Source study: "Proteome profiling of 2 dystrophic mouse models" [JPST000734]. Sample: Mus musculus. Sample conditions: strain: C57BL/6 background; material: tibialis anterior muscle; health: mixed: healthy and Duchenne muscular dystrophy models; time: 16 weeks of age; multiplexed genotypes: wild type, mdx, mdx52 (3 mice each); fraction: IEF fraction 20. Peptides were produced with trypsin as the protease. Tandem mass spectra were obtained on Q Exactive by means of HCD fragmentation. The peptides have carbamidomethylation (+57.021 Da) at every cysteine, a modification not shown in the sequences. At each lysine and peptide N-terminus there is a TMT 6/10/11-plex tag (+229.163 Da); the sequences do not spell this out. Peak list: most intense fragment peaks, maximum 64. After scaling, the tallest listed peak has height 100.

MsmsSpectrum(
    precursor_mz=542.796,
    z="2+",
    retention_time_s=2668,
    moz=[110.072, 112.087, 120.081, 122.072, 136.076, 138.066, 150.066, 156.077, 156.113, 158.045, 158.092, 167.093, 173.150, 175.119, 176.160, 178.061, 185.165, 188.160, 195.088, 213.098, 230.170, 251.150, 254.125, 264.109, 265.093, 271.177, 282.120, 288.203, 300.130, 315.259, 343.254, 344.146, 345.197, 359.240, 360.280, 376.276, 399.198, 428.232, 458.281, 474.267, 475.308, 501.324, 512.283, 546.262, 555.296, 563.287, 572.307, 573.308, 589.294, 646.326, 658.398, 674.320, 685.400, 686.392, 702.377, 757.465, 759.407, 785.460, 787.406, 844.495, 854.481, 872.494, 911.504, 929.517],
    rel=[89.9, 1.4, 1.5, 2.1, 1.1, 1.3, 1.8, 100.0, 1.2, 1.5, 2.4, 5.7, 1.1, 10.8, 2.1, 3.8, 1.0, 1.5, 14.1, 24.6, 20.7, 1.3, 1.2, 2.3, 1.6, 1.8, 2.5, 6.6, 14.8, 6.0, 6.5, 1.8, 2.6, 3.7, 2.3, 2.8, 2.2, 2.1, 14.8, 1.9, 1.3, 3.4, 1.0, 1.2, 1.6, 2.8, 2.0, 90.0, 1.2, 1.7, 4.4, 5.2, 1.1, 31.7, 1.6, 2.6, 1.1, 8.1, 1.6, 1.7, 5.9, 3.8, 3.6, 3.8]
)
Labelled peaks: H immonium = 110.072; y1-H2O = 138.066; y1 = 156.077; y2-H2O = 195.088; y2 = 213.098; tag ion = 230.170; y3-H2O = 282.120; y3 = 300.130; a1 = 315.259; b1 = 343.254; int(DDI) = 344.146; y4 = 399.198; b2 = 458.281; y5 = 512.283; b3-H2O = 555.296; b3 = 573.308; a4 = 658.398; b4 = 686.392; a5 = 757.465; b5 = 785.460; a6 = 844.495; b6-H2O = 854.481; b6 = 872.494; b7-H2O = 911.504; b7 = 929.517
Sequences that fit:
* IDDIVSGH (almost certain, 99%)
Modified residues: only the fixed ones
Formula: C44[13C]4H78N11[15N]O16
Calculated monoisotopic mass: 1083.5763 Da
Explained intensity: 83%
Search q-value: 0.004
Protein match: T-complex protein 1 subunit gamma (Cct3, P80318)
Location: 519-526
Taxon: Mus musculus
Neutral mass: 1083.577 Da
Stretches of unproven order: none